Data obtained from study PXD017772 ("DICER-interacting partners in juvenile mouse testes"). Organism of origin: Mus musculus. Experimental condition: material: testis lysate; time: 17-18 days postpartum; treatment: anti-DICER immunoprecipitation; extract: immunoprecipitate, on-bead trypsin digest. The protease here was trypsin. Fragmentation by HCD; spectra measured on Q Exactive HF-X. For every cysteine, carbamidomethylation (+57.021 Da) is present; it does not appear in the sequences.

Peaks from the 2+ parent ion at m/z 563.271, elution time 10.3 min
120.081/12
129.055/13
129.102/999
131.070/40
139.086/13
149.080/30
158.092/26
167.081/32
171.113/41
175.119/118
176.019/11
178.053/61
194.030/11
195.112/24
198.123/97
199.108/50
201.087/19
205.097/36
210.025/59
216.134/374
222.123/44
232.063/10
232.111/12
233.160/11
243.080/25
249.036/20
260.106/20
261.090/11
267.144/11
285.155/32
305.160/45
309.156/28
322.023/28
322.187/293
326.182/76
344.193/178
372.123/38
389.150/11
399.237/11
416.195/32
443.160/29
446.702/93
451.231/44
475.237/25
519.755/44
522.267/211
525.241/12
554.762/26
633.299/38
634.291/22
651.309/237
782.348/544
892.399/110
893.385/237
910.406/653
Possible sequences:
* SKQMEAEFR (near certain)
PTMs: none
Molecular formula: C47H76N14O16S
Calculated monoisotopic mass: 1124.5284 Da
Matched intensity: 68%
Cleavages seen: 8 of 8
Source protein: Endoribonuclease Dicer (Dicer1, Q8R418)
Residues: 491-499
Protein's organism: Mus musculus
Measured neutral mass: 1124.527 Da
Stretches of unproven order: none
Fragment ions:
m/z 120.081: imm(F)
m/z 158.092: y1-NH3
m/z 175.119: y1
m/z 198.123: b2-H2O
m/z 199.108: b2-NH3
m/z 201.087: int EA
m/z 216.134: b2
m/z 232.111: int QM-CO
m/z 243.080: int ME-H2O
m/z 260.106: int QM
m/z 261.090: int ME
m/z 305.160: y2-NH3
m/z 322.187: y2
m/z 326.182: b3-H2O
m/z 344.193: b3
m/z 389.150: int QME
m/z 446.702: y7-H2O++
m/z 451.231: y3
m/z 475.237: b4
m/z 519.755: y8++
m/z 522.267: y4
m/z 554.762: prec-NH3++
m/z 633.299: y5-H2O
m/z 651.309: y5
m/z 782.348: y6
m/z 892.399: y7-H2O
m/z 893.385: y7-NH3
m/z 910.406: y7